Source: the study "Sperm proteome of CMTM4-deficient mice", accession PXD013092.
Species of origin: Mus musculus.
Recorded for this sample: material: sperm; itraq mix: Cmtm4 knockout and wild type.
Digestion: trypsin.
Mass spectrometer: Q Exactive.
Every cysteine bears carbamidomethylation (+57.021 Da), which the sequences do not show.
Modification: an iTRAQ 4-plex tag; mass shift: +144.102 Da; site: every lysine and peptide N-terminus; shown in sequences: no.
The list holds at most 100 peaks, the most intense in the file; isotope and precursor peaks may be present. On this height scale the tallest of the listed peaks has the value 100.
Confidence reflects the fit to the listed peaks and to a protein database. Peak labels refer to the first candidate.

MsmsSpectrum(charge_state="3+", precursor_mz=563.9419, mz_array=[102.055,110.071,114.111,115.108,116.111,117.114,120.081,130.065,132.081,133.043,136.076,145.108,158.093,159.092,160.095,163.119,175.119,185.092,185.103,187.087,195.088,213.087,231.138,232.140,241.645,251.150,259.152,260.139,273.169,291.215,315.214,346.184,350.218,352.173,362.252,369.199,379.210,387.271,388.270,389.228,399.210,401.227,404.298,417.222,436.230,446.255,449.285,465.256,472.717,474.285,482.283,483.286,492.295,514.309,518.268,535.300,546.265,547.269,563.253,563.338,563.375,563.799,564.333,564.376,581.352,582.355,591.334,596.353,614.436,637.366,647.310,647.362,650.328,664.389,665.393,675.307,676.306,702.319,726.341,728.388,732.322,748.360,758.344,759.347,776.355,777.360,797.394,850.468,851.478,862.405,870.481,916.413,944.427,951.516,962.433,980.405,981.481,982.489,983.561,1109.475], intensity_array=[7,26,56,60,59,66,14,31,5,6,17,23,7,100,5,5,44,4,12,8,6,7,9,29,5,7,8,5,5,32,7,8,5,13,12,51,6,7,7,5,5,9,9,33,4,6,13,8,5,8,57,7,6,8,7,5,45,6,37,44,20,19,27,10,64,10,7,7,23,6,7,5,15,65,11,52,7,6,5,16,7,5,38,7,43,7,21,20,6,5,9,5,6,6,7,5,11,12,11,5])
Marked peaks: y1 +R at 175.119 | y2 +G at 232.140 | y3 +H at 369.199 | y3++ at 185.103 | y4 +I at 482.283 | y4++ at 241.645 | y5 +V at 581.352 | y6 +M(ox) at 728.388 | b1 +N at 259.152 | b2 +S at 346.184 | b3 +A at 417.222 | b4 +E at 546.265 | b5 +E at 675.307 | b6 +T at 776.355 | b7 +W at 962.433 | b8 +M(ox) at 1109.475 | y1-NH3 at 158.093 | y3-NH3 at 352.173 | y4-NH3 at 465.256 | y6-CH4SO at 664.389 | y7-CH4SO at 850.468 | y8-CH4SO at 951.516 | b3-H2O at 399.210 | b7-H2O at 944.427 | a3 at 389.228 | a4 at 518.268 | a5 at 647.310 | a6 at 748.360 | internal HG at 195.088 | internal IH at 251.150 | internal VIH at 350.218 | imm. E at 102.055 | imm. H at 110.071 | imm. W at 159.092 | whole tag at 145.108 | reporter at 114.111 | reporter at 115.108 | reporter at 116.111 | reporter at 117.114 | imm. W isotope at 160.095 | y4 isotope at 483.286 | b4 isotope at 547.269 | y5 isotope at 582.355 | y6-CH4SO isotope at 665.393 | b5 isotope at 676.306 | b6 isotope at 777.360 | y7-CH4SO isotope at 851.478
Putative peptide: NSAEETWM(ox)VIHGR, 99%
Modifications: oxidation on M8
Formula: C69[13C]3H112N21[15N]O23S
Cleavages seen: 12 of 12
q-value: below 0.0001
From protein: Cytochrome b5 type B (Cyb5b, Q9CQX2)
Protein positions: 32-44
Order taken from the database: none